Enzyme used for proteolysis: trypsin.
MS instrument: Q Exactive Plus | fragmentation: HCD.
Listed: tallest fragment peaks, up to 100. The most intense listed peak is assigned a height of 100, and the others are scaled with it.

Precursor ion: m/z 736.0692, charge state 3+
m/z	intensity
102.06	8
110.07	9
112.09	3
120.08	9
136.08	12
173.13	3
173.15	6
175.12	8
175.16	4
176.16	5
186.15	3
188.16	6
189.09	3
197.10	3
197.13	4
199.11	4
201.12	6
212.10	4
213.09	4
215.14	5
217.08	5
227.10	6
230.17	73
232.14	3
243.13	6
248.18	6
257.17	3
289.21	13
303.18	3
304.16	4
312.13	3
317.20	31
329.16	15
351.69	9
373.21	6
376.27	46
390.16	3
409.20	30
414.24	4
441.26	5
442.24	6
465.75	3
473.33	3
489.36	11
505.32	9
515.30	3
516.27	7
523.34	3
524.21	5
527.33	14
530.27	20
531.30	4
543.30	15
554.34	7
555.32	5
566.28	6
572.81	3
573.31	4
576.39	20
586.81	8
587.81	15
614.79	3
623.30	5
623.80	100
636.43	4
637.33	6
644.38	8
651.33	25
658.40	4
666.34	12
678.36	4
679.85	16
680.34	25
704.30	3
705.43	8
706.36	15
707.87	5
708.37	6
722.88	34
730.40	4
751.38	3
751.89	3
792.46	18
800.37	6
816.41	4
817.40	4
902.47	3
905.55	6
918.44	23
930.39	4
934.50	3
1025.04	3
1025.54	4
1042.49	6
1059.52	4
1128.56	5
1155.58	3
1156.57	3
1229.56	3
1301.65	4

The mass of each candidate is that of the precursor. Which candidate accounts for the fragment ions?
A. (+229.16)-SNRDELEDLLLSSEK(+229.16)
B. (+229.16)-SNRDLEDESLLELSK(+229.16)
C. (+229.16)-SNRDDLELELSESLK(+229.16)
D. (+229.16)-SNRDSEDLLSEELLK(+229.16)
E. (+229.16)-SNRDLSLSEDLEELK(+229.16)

The answer is C. Matches among the b and y ions: 9 for A, 8 for B, 18 for C, 5 for D and 5 for E.

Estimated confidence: very strong, 99%
Assignments: imm E (102.06), imm R-NH3 (112.09), whole tag (230.17), a1+ (289.21), b1+ (317.20), b4++ (351.69), y1+ (376.27), b5++ (409.20), b6++ (465.75), y2+ (489.36), b7++ (530.27), y3+ (576.39), b8++ (586.81), b9++ (651.33), y4+ (705.43), b10++ (707.87), b10++ isotope (708.37), precursor-NH3+++ (730.40), b11++ (751.38), b11++ isotope (751.89), y5+ (792.46), b5-NH3+ (800.37), b5+ (817.40), y6+ (905.55), b7-NH3+ (1042.49), b7+ (1059.52), b8-NH3+ (1155.58), b9+ (1301.65)